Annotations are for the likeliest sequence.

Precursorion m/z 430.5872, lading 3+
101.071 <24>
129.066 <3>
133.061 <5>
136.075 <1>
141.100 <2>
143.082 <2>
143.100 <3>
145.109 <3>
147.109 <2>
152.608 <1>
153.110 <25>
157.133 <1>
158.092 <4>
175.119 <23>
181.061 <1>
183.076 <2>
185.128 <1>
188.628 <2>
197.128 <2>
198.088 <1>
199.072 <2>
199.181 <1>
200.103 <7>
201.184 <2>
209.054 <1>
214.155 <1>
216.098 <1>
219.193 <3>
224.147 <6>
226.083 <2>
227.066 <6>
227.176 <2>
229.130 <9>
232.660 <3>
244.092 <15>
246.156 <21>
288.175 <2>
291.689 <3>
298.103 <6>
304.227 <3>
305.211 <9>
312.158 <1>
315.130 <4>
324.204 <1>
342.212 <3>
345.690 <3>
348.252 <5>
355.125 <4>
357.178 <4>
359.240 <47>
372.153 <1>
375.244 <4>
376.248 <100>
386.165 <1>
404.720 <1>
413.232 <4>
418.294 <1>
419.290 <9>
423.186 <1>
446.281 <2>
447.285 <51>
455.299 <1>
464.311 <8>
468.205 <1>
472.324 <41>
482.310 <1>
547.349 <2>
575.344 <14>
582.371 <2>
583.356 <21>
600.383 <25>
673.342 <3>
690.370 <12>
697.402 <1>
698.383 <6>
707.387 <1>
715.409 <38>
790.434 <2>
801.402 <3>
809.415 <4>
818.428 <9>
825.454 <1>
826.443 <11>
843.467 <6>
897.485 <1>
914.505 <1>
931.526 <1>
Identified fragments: [(175.119, "y1 +R"), (246.156, "y2 +A"), (359.240, "y3 +L"), (472.324, "y4 +L"), (600.383, "y5 +Q"), (715.409, "y6 +D"), (843.467, "y7 +Q"), (914.505, "y8 +A"), (376.248, "b1 +(itraq8)-A"), (447.285, "b2 +A"), (575.344, "b3 +Q"), (690.370, "b4 +D"), (818.428, "b5 +Q"), (158.092, "y1-NH3"), (229.130, "y2-NH3"), (342.212, "y3-NH3"), (455.299, "y4-NH3"), (583.356, "y5-NH3"), (697.402, "y6-H2O"), (698.383, "y6-NH3"), (825.454, "y7-H2O"), (826.443, "y7-NH3"), (413.232, "y7-H2O^2"), (897.485, "y8-NH3"), (673.342, "b4-NH3"), (801.402, "b5-NH3"), (348.252, "a1"), (419.290, "a2"), (547.349, "a3"), (790.434, "a5"), (157.133, "internal LA-CO"), (185.128, "internal LA"), (199.181, "internal LL-CO"), (200.103, "internal AQ"), (216.098, "internal QD-CO"), (227.176, "internal LL"), (244.092, "internal QD"), (315.130, "internal AQD"), (357.178, "internal DQL"), (372.153, "internal QDQ"), (101.071, "imm(Q)"), (305.211, "intact tag")]
Putative peptide: (itraq8)-AAQDQLLAR
Certainty: confident
Modifications: an iTRAQ 8-plex tag on the N-terminus | Molecular formula: C48[13C]7H96N17[15N]O17 | Bonds covered: 8 of 8 | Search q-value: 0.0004 | From protein: Fructose-bisphosphate aldolase (PTTT1_LOCUS32961, A0A8J9TRB0) | Location: 267-275 | Taxon: Phaeodactylum tricornutum | Neutral mass: 1288.740 Da

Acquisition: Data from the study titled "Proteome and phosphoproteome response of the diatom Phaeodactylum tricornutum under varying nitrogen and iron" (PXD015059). The sample was taken from Phaeodactylum tricornutum. Experimental condition: material: cells. Digestion enzyme: trypsin. Instrument for these spectra: LTQ Orbitrap Velos.